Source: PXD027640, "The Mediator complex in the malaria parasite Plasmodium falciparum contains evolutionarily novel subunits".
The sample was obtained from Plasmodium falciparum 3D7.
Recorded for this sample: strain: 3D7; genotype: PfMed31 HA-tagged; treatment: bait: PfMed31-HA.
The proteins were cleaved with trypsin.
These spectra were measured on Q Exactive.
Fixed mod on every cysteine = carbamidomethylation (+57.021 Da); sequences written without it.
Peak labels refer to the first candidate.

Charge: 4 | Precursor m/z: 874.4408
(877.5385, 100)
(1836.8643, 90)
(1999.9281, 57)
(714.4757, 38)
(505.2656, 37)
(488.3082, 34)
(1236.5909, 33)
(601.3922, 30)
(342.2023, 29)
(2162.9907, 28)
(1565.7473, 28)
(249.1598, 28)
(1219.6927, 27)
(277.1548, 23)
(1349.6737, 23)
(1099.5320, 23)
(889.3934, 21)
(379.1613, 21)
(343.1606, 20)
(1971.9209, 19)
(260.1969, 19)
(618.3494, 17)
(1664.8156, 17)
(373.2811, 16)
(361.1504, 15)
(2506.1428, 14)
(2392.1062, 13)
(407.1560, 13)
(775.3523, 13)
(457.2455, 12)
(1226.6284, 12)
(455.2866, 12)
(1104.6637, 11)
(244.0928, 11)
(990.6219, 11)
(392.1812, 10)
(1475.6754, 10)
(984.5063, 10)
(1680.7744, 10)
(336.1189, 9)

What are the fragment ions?
y2: 260.1969
y3: 373.2811
y4: 488.3082
y5: 601.3922
y6: 714.4757
y7: 877.5385
y8: 990.6219
y9: 1104.6637
y10: 1219.6927
b7: 775.3523
b8: 889.3934
b10: 1099.5320
b11: 1236.5909
b12: 1349.6737
b14: 1565.7473
b15: 1664.8156
b17: 1836.8643
b18: 1999.9281
b19: 2162.9907
a18: 1971.9209
internal YI-CO: 249.1598
internal YI: 277.1548
internal GDY: 336.1189
internal LID: 342.2023
internal IDN: 343.1606
internal YID: 392.1812
internal LIDI: 455.2866
internal YLID: 505.2656

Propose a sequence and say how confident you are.
GVGFNYHNPIHITDVGDYYIDNIYLIDILK (90%)